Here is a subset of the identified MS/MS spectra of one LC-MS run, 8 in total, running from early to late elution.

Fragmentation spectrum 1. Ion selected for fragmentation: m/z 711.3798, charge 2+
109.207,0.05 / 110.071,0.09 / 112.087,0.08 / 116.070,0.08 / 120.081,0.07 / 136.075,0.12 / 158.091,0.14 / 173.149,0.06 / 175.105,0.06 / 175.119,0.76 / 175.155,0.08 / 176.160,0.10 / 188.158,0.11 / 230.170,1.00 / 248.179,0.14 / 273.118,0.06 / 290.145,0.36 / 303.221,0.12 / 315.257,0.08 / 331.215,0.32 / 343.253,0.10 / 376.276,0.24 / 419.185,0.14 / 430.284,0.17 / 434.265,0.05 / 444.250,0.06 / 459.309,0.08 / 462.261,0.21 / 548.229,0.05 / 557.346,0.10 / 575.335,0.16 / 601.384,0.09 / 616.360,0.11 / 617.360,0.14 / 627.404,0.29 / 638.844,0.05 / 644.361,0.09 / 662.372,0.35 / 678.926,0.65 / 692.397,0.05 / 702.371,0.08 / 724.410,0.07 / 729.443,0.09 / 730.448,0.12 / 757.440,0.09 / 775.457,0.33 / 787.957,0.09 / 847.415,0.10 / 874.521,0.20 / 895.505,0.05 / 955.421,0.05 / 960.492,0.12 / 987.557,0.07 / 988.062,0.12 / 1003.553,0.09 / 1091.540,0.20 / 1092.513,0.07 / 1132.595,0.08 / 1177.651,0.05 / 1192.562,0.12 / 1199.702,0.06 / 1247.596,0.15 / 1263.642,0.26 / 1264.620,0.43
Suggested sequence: [TMT6plex]-TMLSLVEEDR [0.99]
Modified residues: a TMT 6/10/11-plex tag on the N-terminus | Calculated mass: 1420.7435 Da | Protein: Transport and Golgi organization protein 1 homolog (MIA3, A0A8V0YZN6) | Location: 1543-1552
Peak identities:
112.087 imm R-NH3
158.091 y1-NH3
175.119 y1
230.170 whole tag
273.118 y2-NH3
290.145 y2
303.221 a1
331.215 b1
419.185 y3
434.265 a2
444.250 b2-H2O
462.261 b2
548.229 y4
575.335 b3
644.361 b4-H2O
662.372 b4
702.371 p-H2O(2+)
757.440 b5-H2O
775.457 b5
847.415 y7
874.521 b6
960.492 y8
1003.553 b7
1091.540 y9
1132.595 b8

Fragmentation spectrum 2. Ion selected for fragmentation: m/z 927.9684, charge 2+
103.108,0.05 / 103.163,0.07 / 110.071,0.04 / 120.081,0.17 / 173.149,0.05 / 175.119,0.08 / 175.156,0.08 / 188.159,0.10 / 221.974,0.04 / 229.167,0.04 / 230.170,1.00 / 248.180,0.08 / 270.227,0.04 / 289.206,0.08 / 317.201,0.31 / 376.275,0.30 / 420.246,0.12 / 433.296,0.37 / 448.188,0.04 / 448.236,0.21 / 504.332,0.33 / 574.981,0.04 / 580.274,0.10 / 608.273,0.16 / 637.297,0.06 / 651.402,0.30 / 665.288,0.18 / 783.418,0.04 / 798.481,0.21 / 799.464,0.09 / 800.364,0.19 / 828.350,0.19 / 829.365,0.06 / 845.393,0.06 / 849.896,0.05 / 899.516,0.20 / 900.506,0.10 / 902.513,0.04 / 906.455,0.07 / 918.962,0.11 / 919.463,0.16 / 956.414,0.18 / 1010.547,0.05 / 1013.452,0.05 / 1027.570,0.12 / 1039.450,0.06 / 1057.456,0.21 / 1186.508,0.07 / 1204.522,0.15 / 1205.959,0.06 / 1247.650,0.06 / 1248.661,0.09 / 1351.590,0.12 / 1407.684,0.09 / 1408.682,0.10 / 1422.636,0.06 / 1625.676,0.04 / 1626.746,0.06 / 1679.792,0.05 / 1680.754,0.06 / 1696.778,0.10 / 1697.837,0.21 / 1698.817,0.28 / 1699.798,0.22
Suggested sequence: [TMT6plex]-SMC[Carbamidomethyl]GYQTFFAGK[TMT6plex] [0.99]
Modified residues: a TMT 6/10/11-plex tag on the N-terminus, carbamidomethylation on C3 and a TMT 6/10/11-plex tag on K12 | Calculated mass: 1853.9210 Da | Protein: N-acetylglucosamine-6-sulfatase (GNS, F1NI04) | Location: 122-133
Peak identities:
120.081 imm F
230.170 whole tag
289.206 a1
317.201 b1
376.275 y1
420.246 a2
433.296 y2
448.236 b2
504.332 y3
580.274 a3
608.273 b3
637.297 a4
651.402 y4
665.288 b4
798.481 y5
800.364 a5
828.350 b5
899.516 y6
918.962 p-H2O(2+)
919.463 p-NH3(2+)
956.414 b6
1010.547 y7-NH3
1027.570 y7
1039.450 b7-H2O
1057.456 b7
1186.508 b8-H2O
1204.522 b8
1247.650 y9
1248.661 y9 13C
1351.590 b9
1407.684 y10
1408.682 y10 13C
1422.636 b10

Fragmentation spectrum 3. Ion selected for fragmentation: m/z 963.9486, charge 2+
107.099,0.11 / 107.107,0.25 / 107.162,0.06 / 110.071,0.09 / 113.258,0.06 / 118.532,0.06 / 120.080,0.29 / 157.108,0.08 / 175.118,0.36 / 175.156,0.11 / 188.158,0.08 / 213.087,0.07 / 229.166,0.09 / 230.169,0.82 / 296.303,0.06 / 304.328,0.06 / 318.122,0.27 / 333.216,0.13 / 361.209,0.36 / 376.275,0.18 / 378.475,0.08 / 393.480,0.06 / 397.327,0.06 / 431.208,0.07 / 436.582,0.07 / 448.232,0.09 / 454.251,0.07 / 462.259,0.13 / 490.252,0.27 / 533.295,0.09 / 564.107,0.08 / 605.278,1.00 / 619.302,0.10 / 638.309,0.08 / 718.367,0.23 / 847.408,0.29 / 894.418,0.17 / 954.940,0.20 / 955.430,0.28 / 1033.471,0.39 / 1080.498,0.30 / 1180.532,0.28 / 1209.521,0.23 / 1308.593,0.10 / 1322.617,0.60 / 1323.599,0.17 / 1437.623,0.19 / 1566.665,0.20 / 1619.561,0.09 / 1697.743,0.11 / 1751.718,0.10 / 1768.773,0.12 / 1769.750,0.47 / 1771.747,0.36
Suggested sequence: [TMT6plex]-MEDIEDAFQGNLC[Carbamidomethyl]R [0.98]
Modified residues: a TMT 6/10/11-plex tag on the N-terminus and carbamidomethylation on C13 | Calculated mass: 1925.8814 Da | Protein: Xanthine dehydrogenase/oxidase (XDH, P47990) | Location: 140-153
Peak identities:
120.080 imm F
157.108 y1-H2O
175.118 y1
230.169 whole tag
318.122 y2-NH3
333.216 a1
361.209 b1
431.208 y3-NH3
448.232 y3
462.259 a2
490.252 b2
605.278 b3
619.302 y5
718.367 b4
847.408 b5
894.418 y7
954.940 p-H2O(2+)
955.430 p-NH3(2+)
1033.471 b7
1080.498 y9
1180.532 b8
1209.521 y10
1308.593 b9
1322.617 y11
1437.623 y12
1566.665 y13

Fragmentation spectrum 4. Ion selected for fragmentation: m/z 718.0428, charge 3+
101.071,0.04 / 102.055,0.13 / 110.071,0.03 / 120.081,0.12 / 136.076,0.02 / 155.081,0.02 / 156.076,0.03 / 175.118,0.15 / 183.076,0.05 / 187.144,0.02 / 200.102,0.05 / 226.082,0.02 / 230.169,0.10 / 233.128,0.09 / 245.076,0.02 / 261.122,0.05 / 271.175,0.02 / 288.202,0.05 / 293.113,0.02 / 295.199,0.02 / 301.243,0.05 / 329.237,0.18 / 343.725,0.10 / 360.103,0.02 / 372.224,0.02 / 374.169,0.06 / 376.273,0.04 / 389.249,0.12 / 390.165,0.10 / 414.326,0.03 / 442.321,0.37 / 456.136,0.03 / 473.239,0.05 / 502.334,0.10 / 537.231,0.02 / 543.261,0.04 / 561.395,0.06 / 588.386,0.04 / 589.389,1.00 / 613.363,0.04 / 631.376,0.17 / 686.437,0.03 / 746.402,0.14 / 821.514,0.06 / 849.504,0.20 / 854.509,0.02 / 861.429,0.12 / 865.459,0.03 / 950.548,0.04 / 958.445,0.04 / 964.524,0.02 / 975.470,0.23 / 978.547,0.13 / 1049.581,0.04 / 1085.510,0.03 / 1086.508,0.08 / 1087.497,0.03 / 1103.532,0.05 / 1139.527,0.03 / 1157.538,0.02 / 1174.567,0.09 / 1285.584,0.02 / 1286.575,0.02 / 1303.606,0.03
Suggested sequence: [TMT6plex]-VIFPYEAQNDDELTIR [0.99]
Modified residues: a TMT 6/10/11-plex tag on the N-terminus | Calculated mass: 2151.1051 Da
Peak identities:
101.071 imm Q
102.055 imm E
120.081 imm F
136.076 imm Y
175.118 y1
200.102 int. AQ
230.169 whole tag
233.128 int. PY-CO
245.076 int. DE
261.122 int. PY
271.175 y2-NH3
288.202 y2
293.113 int. YE
301.243 a1
329.237 b1
360.103 int. DDE
372.224 y3-NH3
389.249 y3
390.165 int. PYE
414.326 a2
442.321 b2
502.334 y4
537.231 int. FPYE
543.261 y9-H2O(2+)
561.395 a3
589.389 b3
613.363 y5-H2O
631.376 y5
686.437 b4
746.402 y6
821.514 a5
849.504 b5
861.429 y7
950.548 a6
958.445 y8-NH3
975.470 y8
978.547 b6
1049.581 b7
1085.510 y9-H2O
1086.508 y9-NH3
1103.532 y9
1157.538 y10-NH3
1174.567 y10
1286.575 y11-NH3
1303.606 y11

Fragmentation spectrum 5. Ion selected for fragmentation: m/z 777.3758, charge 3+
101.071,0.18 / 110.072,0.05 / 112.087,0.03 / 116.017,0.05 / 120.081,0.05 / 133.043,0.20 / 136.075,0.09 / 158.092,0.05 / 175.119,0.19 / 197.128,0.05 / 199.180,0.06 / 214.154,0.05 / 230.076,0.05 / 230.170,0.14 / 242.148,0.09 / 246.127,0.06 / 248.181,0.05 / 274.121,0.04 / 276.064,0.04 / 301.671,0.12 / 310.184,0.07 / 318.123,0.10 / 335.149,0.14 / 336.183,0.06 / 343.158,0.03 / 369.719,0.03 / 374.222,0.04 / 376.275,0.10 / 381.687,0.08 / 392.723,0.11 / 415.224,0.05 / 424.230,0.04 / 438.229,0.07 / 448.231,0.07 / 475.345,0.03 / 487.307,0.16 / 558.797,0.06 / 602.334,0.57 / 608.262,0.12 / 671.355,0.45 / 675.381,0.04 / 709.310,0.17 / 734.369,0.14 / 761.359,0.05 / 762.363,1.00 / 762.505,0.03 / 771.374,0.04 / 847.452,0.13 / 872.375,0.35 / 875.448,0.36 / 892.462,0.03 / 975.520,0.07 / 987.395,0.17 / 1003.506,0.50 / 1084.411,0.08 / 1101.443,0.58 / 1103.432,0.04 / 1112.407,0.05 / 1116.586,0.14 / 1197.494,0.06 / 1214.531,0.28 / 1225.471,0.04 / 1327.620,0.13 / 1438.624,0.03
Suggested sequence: [TMT6plex]-GSLDC[Carbamidomethyl]IQLINDYTC[Carbamidomethyl]IC[Carbamidomethyl]R [0.99]
Modified residues: a TMT 6/10/11-plex tag on the N-terminus, carbamidomethylation on C5, carbamidomethylation on C14 and carbamidomethylation on C16 | Calculated mass: 2329.1068 Da | Protein: Neurogenic locus notch homolog protein 2 (NOTCH2, A0A8V0YRT4) | Location: 1245-1261
Peak identities:
101.071 imm Q
112.087 imm R-NH3
133.043 imm C(cam)
136.075 imm Y
158.092 y1-NH3
175.119 y1
214.154 int. IQ-CO
230.076 int. ND
230.170 whole tag
242.148 int. IQ
246.127 int. C[Carbamidomethyl]I-CO
274.121 int. C[Carbamidomethyl]I
276.064 int. DC[Carbamidomethyl]
318.123 y2-NH3
335.149 y2
343.158 int. IND
374.222 b2
448.231 y3
487.307 b3
602.334 b4
608.262 y4
709.310 y5
734.369 a5
762.363 b5
771.374 p-H2O(3+)
847.452 a6
872.375 y6
875.448 b6
987.395 y7
1003.506 b7
1084.411 y8-NH3
1101.443 y8
1116.586 b8
1197.494 y9-NH3
1214.531 y9
1327.620 y10

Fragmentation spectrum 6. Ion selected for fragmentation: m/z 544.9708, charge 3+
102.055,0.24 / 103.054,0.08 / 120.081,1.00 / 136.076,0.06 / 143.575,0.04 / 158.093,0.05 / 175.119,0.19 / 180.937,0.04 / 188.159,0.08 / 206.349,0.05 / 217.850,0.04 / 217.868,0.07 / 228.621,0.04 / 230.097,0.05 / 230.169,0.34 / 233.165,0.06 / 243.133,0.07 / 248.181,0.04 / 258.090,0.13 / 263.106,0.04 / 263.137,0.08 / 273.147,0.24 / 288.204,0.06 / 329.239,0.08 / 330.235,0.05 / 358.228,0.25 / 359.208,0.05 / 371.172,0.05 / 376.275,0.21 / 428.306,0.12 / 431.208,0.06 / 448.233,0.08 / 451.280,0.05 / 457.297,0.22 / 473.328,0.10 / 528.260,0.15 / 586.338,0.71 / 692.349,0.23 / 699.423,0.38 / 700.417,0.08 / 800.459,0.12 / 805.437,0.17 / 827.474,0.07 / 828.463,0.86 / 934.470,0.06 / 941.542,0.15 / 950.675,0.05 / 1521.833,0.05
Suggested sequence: [TMT6plex]-QVELELFPC[Carbamidomethyl]LR [0.99]
Modified residues: a TMT 6/10/11-plex tag on the N-terminus and carbamidomethylation on C9 | Calculated mass: 1631.8908 Da | Protein: Aldo-keto reductase family 7 member A2 (AKR7A2, A0A8V0ZF25) | Location: 173-183
Peak identities:
102.055 imm E
120.081 imm F
158.093 y1-NH3
175.119 y1
230.097 int. PC[Carbamidomethyl]-CO
230.169 whole tag
243.133 int. EL
258.090 int. PC[Carbamidomethyl]
273.147 y4(2+)
288.204 y2
330.235 a1
358.228 b1
371.172 int. PC[Carbamidomethyl]L
431.208 y3-NH3
448.233 y3
457.297 b2
528.260 y4-NH3
586.338 b3
692.349 y5
699.423 b4
805.437 y6
828.463 b5
941.542 b6

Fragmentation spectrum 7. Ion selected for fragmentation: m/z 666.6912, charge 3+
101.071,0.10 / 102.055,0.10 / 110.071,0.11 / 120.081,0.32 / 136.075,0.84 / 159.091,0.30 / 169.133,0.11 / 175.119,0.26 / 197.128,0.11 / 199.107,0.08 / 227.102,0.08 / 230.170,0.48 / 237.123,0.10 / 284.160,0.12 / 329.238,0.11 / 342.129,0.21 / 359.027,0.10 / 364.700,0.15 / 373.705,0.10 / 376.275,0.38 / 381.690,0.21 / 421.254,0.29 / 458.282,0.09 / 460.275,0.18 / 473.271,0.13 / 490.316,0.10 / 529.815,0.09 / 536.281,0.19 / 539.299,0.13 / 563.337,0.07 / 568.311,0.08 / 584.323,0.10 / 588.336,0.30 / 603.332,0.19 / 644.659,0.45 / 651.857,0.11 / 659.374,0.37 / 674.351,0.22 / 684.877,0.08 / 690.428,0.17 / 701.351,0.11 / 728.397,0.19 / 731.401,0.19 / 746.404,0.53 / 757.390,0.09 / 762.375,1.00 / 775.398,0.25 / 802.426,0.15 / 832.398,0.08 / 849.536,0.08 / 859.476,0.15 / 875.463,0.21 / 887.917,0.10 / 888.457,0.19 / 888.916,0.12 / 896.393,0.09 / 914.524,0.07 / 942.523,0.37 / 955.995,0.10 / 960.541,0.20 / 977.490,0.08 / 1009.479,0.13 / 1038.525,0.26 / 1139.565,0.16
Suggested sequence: [TMT6plex]-VMQASLTYLPEDFVR [0.99]
Modified residues: a TMT 6/10/11-plex tag on the N-terminus | Calculated mass: 1997.0495 Da
Peak identities:
101.071 imm Q
102.055 imm E
120.081 imm F
136.075 imm Y
175.119 y1
199.107 int. PE-CO
227.102 int. PE
230.170 whole tag
329.238 b1
342.129 int. PED
381.690 y6(2+)
421.254 y3
460.275 b2
536.281 y4
588.336 b3
659.374 b4
728.397 b5-H2O
746.404 b5
762.375 y6
859.476 b6
875.463 y7
942.523 b7-H2O
960.541 b7
1038.525 y8
1139.565 y9

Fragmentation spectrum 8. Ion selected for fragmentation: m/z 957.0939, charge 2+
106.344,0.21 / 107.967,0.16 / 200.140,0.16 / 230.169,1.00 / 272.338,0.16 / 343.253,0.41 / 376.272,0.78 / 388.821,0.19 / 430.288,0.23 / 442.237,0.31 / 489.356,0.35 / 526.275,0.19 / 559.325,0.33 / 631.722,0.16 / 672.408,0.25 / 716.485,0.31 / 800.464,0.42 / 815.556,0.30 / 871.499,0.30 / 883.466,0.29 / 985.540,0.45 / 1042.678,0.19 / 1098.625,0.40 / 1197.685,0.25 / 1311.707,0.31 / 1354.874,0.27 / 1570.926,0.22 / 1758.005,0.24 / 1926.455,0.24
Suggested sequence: [TMT6plex]-ISELQANIVNLLK[TMT6plex] [0.99]
Modified residues: a TMT 6/10/11-plex tag on the N-terminus and a TMT 6/10/11-plex tag on K13 | Calculated mass: 1912.1763 Da | Protein: Collagen alpha-3(VI) chain (COL6A3, P15989) | Location: 1007-1019
Peak identities:
230.169 whole tag
343.253 b1
376.272 y1
430.288 b2
489.356 y2
559.325 b3
672.408 b4
716.485 y4
800.464 b5
815.556 y5
871.499 b6
985.540 b7
1042.678 y7
1098.625 b8
1197.685 b9
1354.874 y10
1570.926 y12

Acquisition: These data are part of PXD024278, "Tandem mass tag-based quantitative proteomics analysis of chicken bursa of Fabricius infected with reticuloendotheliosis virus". Sampled organism(s): Gallus gallus. Conditions of this sample: strain: specific-pathogen-free chicken; material: bursa of Fabricius; fraction: 5. Digestion: trypsin. The instrument in this experiment was Q Exactive Plus; ions were fragmented by HCD.